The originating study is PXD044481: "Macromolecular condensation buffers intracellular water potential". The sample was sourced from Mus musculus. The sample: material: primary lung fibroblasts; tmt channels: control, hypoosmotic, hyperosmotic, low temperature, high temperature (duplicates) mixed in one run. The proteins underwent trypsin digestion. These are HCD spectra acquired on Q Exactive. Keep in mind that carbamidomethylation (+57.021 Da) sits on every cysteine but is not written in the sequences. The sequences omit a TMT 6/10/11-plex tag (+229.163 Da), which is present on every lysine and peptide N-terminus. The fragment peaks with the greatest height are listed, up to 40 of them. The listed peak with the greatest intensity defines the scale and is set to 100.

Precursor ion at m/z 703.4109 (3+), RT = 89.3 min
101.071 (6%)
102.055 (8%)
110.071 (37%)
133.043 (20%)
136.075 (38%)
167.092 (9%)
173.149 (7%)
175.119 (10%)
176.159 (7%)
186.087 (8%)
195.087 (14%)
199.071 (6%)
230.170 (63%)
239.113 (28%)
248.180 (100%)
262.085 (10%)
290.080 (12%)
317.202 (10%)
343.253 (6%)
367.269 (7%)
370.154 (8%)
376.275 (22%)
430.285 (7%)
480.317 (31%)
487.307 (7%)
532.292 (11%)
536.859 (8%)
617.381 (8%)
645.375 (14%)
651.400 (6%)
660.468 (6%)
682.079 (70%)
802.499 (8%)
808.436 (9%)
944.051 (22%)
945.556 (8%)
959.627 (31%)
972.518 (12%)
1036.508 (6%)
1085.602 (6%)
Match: SLGSM[Oxidation]VSEIPEKK - almost certain, 99%
Mods: oxidation on M5; Molecular formula: C84[13C]12H165N18[15N]3O28S; Error: -2.8 ppm; Backbone bonds with an ion: 7 of 12; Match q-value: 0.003; Measured neutral mass: 2107.211 Da; Order not fixed by the main ion series: S4-E8, P10-E11
What each peak is:
682.079 parent-CH4SO(3+)
230.170 whole tag
959.627 y4
480.317 y4(2+)
376.275 y1
972.518 b8-CH4SO
317.202 b1
536.859 y5(2+)
102.055 E immonium
430.285 b2
487.307 b3
367.269 y2(2+)
1036.508 b8
1085.602 b9-CH4SO